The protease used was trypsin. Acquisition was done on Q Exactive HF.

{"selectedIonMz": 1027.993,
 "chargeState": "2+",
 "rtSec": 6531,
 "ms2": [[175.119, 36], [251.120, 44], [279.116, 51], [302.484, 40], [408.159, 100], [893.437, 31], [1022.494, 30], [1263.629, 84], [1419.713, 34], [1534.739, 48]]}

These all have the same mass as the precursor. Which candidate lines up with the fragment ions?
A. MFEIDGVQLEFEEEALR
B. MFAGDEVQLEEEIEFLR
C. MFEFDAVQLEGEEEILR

MFEIDGVQLEFEEEALR, choice A.

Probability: 99%
Fragment ions:
175.119 → y(1)
893.437 → y(7)
1263.629 → y(10)
1419.713 → y(12)
1534.739 → y(13)
279.116 → b(2)
408.159 → b(3)
251.120 → a(2)